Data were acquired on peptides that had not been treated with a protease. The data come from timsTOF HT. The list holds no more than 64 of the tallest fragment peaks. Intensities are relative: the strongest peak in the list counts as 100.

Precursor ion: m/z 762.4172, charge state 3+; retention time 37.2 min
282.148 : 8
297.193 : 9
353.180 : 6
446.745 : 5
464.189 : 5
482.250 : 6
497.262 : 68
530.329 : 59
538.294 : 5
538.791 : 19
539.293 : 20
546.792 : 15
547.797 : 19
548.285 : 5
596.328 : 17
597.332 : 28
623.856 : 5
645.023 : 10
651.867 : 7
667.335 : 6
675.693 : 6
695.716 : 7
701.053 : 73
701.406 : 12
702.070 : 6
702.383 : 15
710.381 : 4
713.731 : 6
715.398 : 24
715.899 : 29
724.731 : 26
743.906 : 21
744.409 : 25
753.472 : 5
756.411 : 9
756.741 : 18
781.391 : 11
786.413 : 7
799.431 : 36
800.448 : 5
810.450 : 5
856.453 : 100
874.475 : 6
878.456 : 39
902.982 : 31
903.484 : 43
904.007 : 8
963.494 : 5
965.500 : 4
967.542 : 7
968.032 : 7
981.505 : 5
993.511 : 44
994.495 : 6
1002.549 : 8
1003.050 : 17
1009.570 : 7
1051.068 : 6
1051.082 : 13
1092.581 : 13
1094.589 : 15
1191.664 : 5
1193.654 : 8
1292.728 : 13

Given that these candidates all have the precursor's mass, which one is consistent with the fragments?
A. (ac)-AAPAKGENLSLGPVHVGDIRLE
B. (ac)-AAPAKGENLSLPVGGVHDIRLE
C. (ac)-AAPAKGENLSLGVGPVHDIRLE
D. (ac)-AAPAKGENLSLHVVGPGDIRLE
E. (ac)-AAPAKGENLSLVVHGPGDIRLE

E fits best. Ion matches (b and y): 17 for A, 16 for B, 16 for C, 21 for D and 28 for E.

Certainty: high, 99%
Explained peaks: 282.15: b3+ | 297.19: internal PAK | 353.18: b4+ | 482.25: b10-H2O++ | 497.26: y9++ | 530.33: y4+ | 538.29: b6+ | 538.79: b11-H2O++ | 539.29: internal PGDIR | 546.79: y10++ | 547.80: b11++ | 596.33: y11++ | 597.33: b12++ | 667.34: b7+ | 701.05: y20+++ | 702.38: y6+ | 715.40: b14++ | 715.90: b14++ 13C | 724.73: y21+++ | 743.91: b15++ | 744.41: y14-NH3++ | 756.41: prec-H2O+++ | 756.74: prec-NH3+++ | 781.39: b8+ | 799.43: y7+ | 856.45: y8+ | 874.48: y16++ | 878.46: b18++ | 902.98: y17++ | 903.48: y17++ 13C | 963.49: b10-H2O+ | 981.51: b10+ | 993.51: y9+ | 1002.55: y19++ | 1003.05: y19++ 13C | 1051.07: y20++ | 1092.58: y10+ | 1094.59: b11+ | 1191.66: y11+ | 1193.65: b12+ | 1292.73: b13+